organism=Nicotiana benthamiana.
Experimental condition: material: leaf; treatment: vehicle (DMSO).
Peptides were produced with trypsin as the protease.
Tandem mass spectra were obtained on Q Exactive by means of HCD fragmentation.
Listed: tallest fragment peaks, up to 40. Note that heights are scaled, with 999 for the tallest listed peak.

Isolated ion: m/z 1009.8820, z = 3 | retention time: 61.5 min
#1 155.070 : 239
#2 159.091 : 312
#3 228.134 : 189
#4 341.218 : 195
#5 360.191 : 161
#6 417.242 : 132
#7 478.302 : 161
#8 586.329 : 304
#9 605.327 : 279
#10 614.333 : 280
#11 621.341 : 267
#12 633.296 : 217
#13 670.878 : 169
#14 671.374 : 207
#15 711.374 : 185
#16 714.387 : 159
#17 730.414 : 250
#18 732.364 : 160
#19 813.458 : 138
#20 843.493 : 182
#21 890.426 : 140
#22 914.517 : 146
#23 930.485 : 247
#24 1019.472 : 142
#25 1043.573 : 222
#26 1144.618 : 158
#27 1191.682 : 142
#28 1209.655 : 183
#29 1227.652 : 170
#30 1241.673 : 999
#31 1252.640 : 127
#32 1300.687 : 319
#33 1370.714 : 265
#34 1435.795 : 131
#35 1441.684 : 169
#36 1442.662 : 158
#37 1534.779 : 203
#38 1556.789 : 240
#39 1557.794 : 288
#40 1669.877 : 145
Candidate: PYVVTGLLAETTILWEPTLEAEALAAQK (very likely)
Modified residues: none | Formula: C140H223N31O43 | Monoisotopic mass: 3026.6216 Da | Intensity explained: 48% | Residues the ladder does not order: P1-V3, V4-L7, T12-I13, P17-L19, E20-L24, A25-K28
Interpreted peaks:
1241.673  y12
159.091  Imm-W
1557.794  y14 13C
621.341  y12(2+)
1370.714  y13
730.414  b7
930.485  y9
1556.789  y14
1043.573  b10
843.493  b8
1227.652  b12-H2O
360.191  b3
1144.618  b11
914.517  b9
1669.877  y15
417.242  y4